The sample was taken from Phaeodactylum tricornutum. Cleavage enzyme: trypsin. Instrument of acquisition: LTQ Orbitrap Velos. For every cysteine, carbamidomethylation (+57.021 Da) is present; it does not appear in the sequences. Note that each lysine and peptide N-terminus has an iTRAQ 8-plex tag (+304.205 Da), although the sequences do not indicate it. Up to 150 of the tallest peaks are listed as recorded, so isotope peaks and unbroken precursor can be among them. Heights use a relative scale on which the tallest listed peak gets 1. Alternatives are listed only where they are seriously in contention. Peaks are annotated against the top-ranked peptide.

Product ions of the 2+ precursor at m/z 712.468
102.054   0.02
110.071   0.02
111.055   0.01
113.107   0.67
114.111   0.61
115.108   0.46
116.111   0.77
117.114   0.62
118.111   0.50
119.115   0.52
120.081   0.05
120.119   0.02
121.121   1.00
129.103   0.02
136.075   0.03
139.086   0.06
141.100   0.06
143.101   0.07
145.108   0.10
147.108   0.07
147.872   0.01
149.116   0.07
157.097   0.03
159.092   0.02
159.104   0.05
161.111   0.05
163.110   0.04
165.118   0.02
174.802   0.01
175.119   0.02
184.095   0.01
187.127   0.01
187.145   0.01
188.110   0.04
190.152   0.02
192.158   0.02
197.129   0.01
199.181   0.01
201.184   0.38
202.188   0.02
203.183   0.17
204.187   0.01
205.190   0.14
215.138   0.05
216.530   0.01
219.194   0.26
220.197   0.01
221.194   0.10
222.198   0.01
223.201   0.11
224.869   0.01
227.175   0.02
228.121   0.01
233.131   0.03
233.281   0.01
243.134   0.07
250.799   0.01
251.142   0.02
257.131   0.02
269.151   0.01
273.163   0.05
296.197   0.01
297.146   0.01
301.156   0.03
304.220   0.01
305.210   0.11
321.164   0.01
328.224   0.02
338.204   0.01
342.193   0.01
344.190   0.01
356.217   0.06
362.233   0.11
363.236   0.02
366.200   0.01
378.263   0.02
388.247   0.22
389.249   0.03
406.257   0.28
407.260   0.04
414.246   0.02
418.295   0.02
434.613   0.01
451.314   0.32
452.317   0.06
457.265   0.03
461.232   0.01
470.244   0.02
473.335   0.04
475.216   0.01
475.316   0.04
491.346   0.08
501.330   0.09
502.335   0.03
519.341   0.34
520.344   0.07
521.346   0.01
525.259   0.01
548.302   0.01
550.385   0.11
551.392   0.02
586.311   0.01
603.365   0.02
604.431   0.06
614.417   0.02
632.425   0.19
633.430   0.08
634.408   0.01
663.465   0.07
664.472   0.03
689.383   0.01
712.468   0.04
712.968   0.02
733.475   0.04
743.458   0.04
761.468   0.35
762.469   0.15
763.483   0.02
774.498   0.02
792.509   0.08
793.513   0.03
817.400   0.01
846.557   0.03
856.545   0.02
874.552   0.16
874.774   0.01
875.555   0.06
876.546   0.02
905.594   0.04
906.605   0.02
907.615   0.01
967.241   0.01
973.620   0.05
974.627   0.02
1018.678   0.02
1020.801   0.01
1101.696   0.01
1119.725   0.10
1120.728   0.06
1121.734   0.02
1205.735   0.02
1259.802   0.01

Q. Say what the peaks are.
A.
  451.31 y1
  550.39 y2
  663.47 y3
  792.51 y4
  905.59 y5
  1018.68 y6
  406.26 b1
  519.34 b2
  632.43 b3
  761.47 b4
  874.55 b5
  973.62 b6
  774.50 y4-H2O
  388.25 y4-NH3(2+)
  501.33 b2-H2O
  614.42 b3-H2O
  743.46 b4-H2O
  856.55 b5-H2O
  378.26 a1
  491.35 a2
  604.43 a3
  733.48 a4
  846.56 a5
  712.47 prec(2+)
  199.18 internal-LI-CO
  215.14 internal-IE-CO
  227.18 internal-LI
  243.13 internal-IE
  338.20 internal-LIE-H2O
  356.22 internal-LIE
  102.05 E immonium
  305.21 tag ion
  113.11 tag reporter
  114.11 tag reporter
  115.11 tag reporter
  116.11 tag reporter
  117.11 tag reporter
  118.11 tag reporter
  119.12 tag reporter
  120.12 tag reporter
  121.12 tag reporter
  407.26 b1+i
  452.32 y1+i
  502.34 b2-H2O+i
  520.34 b2+i
  521.35 b2+2i
  551.39 y2+i
  633.43 b3+i
  664.47 y3+i
  712.97 prec(2+)+i
  762.47 b4+i
  793.51 y4+i
  875.56 b5+i
  906.61 y5+i
  907.62 y5+2i
  974.63 b6+i

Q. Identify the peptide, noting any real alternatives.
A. TLIELVK (prob. 99%)